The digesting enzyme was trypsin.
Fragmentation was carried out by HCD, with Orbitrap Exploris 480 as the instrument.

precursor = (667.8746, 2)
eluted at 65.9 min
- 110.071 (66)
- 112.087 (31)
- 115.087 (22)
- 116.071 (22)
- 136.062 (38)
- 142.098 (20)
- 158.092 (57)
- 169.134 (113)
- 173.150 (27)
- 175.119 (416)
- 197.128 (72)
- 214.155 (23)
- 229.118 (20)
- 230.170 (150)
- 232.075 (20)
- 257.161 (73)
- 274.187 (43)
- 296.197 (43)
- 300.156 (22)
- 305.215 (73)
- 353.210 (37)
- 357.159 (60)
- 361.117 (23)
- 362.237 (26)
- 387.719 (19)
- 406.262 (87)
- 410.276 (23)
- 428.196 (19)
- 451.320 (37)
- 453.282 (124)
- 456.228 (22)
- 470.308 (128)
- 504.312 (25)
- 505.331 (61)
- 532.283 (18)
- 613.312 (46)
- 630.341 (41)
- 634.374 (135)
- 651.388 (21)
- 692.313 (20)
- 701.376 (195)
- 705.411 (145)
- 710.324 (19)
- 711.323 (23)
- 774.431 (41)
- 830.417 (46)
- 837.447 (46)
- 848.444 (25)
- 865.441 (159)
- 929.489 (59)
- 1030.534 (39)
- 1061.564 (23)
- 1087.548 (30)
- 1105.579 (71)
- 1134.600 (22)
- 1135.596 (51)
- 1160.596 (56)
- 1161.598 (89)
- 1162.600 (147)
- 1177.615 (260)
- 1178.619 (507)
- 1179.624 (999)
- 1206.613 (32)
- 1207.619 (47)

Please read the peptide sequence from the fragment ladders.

The precursor at m/z 667.8746 with charge 2+ has a neutral mass of 1333.735 Da.

Reading the y ions from the C-terminus, with water plus a proton (19.018) as the start:
y1 175.119: +156.101 = R
y2 274.187: +99.068 = V
y4 470.308: +196.121 = possibly P + V (order not shown)
y5 630.341: +160.033 = C(+57.02)
y6 701.376: +71.035 = A
y7 830.417: +129.041 = E
y8 929.489: +99.072 = V
Going from the last y ion to the whole peptide (MH+): 405.25 = T with the terminal +304.21

b series, read from the N-terminus, beginning at a proton (1.007):
b1 406.262: +405.255 = T with the terminal +304.21
b2 505.331: +99.069 = V
b3 634.374: +129.043 = E
b4 705.411: +71.037 = A
b5 865.441: +160.030 = C(+57.02)
b7 1061.564: +196.123 = possibly P + V (order not shown)
The whole peptide (MH+ - H2O) lies 255.17 above the last b ion, matching possibly R + V (order not shown)

The steps fix (+304.21)-TVEAC(+57.02)[196.123 Da]VR, where a mass stands for residues that they leave open.

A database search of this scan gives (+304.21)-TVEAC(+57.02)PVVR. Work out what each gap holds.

PV accounts for the 196.123 gap (calc. 196.121).
Its calculated mass is 1333.735 Da, and the precursor gives 1333.735.

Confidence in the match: 0.99
Fragment ions: 112.087 is imm R-NH3; 158.092 is y1-NH3+; 175.119 is y1+; 257.161 is y2-NH3+; 274.187 is y2+; 296.197 is internal PVV; 300.156 is internal VEA; 305.215 is tag ion; 357.159 is internal C(+57.02)PV; 361.117 is internal EAC(+57.02); 406.262 is b1+; 428.196 is internal AC(+57.02)PV; 453.282 is y4-NH3+; 456.228 is internal C(+57.02)PVV; 470.308 is y4+; 505.331 is b2+; 613.312 is y5-NH3+; 630.341 is y5+; 634.374 is b3+; 701.376 is y6+; 705.411 is b4+; 830.417 is y7+; 837.447 is a5+; 865.441 is b5+; 929.489 is y8+; 1061.564 is b7+